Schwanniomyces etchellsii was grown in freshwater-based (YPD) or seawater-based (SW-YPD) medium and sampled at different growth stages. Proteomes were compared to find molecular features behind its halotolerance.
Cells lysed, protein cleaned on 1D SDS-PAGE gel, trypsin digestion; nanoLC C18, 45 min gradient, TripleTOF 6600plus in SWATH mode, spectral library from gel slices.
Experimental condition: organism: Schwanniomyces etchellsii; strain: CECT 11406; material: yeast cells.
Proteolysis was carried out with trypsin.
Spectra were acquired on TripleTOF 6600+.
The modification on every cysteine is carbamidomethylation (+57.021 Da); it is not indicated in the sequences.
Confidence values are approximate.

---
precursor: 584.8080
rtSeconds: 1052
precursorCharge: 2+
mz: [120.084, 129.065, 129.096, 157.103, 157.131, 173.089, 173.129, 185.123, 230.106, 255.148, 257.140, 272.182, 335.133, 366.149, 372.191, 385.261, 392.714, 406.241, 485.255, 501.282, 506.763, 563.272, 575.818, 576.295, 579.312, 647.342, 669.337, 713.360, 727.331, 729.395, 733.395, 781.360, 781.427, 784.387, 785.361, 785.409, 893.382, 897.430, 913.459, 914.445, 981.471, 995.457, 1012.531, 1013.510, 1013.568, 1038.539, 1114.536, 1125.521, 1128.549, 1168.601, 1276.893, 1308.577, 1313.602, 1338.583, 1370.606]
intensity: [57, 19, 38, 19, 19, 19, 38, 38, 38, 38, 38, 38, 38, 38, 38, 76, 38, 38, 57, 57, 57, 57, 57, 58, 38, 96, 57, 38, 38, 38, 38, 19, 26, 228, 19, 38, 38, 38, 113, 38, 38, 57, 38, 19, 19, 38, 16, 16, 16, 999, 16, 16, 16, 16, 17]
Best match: GVVEHFDIPR (prob. 99%)
Monoisotopic mass: 1167.6037 Da | Explained intensity: 21% | Bonds covered: 7 of 9 | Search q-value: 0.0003 | Precursor neutral mass: 1167.601 Da
Peak identities:
- y3, 385.261
- y5, 647.342
- y6^2+, 392.714
- y7, 913.459
- y8, 1012.531
- y8^2+, 506.763
- b6, 669.337
- b8, 897.430
- y2-NH3, 255.148
- p-NH3^2+, 576.295
- Imm-F, 120.084